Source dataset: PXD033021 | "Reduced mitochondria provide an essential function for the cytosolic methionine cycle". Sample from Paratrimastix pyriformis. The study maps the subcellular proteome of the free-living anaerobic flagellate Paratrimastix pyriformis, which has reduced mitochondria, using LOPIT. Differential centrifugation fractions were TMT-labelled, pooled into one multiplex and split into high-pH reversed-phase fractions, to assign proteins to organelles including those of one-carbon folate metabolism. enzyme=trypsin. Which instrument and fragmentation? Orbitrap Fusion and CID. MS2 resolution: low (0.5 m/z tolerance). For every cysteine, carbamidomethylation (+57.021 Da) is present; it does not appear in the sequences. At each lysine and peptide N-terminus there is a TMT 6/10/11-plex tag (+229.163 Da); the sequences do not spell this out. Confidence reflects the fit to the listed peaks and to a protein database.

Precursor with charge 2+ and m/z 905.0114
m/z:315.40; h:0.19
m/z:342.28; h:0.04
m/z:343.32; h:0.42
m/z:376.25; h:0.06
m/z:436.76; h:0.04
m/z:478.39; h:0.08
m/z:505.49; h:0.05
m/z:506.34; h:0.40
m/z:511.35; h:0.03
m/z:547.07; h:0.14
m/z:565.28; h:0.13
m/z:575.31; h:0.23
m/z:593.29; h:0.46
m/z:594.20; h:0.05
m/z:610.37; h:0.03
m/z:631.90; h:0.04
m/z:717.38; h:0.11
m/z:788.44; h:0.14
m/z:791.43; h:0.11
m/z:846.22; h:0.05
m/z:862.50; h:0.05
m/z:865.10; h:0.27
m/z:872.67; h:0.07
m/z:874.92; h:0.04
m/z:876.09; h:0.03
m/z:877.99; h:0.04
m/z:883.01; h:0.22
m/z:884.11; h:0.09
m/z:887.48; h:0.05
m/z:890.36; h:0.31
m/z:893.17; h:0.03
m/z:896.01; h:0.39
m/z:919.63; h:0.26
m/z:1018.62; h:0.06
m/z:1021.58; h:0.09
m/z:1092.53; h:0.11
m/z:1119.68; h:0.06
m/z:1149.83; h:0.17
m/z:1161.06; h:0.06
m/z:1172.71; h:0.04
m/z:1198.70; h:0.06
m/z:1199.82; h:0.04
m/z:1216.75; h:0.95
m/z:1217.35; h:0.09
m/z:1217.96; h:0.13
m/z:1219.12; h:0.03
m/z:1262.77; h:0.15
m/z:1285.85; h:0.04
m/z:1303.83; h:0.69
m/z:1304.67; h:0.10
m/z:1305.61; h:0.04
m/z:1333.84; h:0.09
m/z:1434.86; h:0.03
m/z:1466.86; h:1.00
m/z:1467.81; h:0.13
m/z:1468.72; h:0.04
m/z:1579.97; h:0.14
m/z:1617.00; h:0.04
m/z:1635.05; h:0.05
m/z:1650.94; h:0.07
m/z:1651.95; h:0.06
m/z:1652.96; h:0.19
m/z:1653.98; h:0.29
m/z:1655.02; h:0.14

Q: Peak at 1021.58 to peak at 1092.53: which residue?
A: The residue matching the gap of 70.95 is alanine (A), residue mass 71.04.

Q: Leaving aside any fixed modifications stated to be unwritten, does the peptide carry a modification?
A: No reportable modification.

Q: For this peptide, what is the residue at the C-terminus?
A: Arginine, i.e. R.

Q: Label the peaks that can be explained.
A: 315.40 [a1], 343.32 [b1], 478.39 [a2], 506.34 [b2], 565.28 [a3], 575.31 [b3-H2O], 593.29 [b3], 594.20 [b3 13C], 717.38 [y7], 788.44 [y8], 791.43 [b5], 862.50 [a6], 872.67 [b6-H2O], 890.36 [b6], 896.01 [p-H2O^2], 919.63 [y9], 1018.62 [y10], 1021.58 [b7], 1092.53 [b8], 1119.68 [y11], 1149.83 [b9], 1198.70 [y12-H2O], 1216.75 [y12], 1262.77 [b10], 1285.85 [y13-H2O], 1303.83 [y13], 1304.67 [y13 13C], 1333.84 [b11], 1434.86 [b12], 1466.86 [y14], 1467.81 [y14 13C], 1617.00 [b14-H2O], 1635.05 [b14]

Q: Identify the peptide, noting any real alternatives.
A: IYSPTVMAGIATSLR
Conf.: confident

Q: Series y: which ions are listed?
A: y7, y8, y9, y10, y11, y12, y13 and y14.